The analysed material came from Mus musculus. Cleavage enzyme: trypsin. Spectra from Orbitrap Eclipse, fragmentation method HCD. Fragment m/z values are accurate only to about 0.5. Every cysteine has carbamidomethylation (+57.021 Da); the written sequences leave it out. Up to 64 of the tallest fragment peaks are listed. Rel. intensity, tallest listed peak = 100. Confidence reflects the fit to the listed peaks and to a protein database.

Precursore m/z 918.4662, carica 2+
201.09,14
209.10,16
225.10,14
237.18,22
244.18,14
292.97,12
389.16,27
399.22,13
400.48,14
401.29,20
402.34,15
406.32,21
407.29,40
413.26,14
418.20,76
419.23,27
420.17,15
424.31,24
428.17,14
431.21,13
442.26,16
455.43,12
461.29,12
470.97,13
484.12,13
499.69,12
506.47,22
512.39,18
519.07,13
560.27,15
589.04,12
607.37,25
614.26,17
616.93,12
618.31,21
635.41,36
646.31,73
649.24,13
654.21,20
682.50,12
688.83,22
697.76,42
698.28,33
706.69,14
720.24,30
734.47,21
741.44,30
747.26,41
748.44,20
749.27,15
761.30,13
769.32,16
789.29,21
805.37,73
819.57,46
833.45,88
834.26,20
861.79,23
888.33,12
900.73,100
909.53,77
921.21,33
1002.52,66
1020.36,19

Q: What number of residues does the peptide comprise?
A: Number of residues: 19.

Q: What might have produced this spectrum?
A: LGPSSPAHSGALDLDGVSR 0.99

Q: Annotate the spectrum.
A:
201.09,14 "?"
209.10,16 "?"
225.10,14 "?"
237.18,22 "?"
244.18,14 "y2-H2O"
292.97,12 "?"
389.16,27 "?"
399.22,13 "?"
400.48,14 "?"
401.29,20 "?"
402.34,15 "?"
406.32,21 "?"
407.29,40 "?"
413.26,14 "?"
418.20,76 "y4"
419.23,27 "y4 iso1"
420.17,15 "?"
424.31,24 "b5-H2O"
428.17,14 "?"
431.21,13 "?"
442.26,16 "b5"
455.43,12 "?"
461.29,12 "?"
470.97,13 "?"
484.12,13 "?"
499.69,12 "?"
506.47,22 "?"
512.39,18 "?"
519.07,13 "?"
560.27,15 "?"
589.04,12 "?"
607.37,25 "?"
614.26,17 "?"
616.93,12 "?"
618.31,21 "?"
635.41,36 "?"
646.31,73 "y6"
649.24,13 "?"
654.21,20 "?"
682.50,12 "?"
688.83,22 "?"
697.76,42 "y14++"
698.28,33 "?"
706.69,14 "?"
720.24,30 "?"
734.47,21 "?"
741.44,30 "y15++"
747.26,41 "b8"
748.44,20 "b8 iso1"
749.27,15 "?"
761.30,13 "y7"
769.32,16 "?"
789.29,21 "?"
805.37,73 "?"
819.57,46 "?"
833.45,88 "y17++"
834.26,20 "?"
861.79,23 "?"
888.33,12 "?"
900.73,100 "?"
909.53,77 "parent-H2O++"
921.21,33 "?"
1002.52,66 "y10"
1020.36,19 "?"

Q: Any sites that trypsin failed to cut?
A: Count: 0.

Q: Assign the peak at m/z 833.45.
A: The ion at m/z 833.45 is y17++, corresponding to the last 17 residues (PSSPAHSGALDLDGVSR), charge 2+.